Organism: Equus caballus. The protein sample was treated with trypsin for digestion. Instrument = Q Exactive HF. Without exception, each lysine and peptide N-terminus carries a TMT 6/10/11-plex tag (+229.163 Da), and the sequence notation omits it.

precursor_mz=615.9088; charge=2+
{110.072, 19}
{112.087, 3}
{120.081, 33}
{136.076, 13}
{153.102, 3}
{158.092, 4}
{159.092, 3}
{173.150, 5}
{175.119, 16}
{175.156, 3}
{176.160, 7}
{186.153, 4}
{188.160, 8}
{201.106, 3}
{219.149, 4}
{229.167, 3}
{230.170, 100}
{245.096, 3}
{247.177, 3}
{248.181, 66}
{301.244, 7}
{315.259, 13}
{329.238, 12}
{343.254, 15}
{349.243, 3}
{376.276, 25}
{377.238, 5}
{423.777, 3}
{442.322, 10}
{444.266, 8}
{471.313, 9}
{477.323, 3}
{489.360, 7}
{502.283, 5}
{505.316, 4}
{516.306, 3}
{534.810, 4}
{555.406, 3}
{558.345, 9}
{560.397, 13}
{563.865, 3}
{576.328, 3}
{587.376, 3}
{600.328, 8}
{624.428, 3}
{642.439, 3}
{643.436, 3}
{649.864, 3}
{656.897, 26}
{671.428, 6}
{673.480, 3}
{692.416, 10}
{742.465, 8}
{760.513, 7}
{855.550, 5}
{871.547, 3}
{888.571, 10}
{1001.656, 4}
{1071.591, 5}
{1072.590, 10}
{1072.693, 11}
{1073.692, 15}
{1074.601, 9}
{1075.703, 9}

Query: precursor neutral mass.
1229.803 Da, from (m/z − 1.00728) × 2.

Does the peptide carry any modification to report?
None.

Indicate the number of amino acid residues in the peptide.
7 amino acid residues.

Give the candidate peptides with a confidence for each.
IQSIALK 0.99

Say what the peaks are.
tag ion = 230.170; y1 = 376.276; b1 = 343.254; y3 = 560.397; a1 = 315.259; y6 = 888.571; b2 = 471.313; b3 = 558.345; b5 = 742.465; y5 = 760.513; y2 = 489.360; b4 = 671.428; b6 = 855.550; y4 = 673.480; a4 = 643.436; y6-NH3 = 871.547

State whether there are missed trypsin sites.
The peptide contains none.

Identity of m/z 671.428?
Peak m/z 671.428 -> b4: the first 4 residues (IQSI), charge 1+.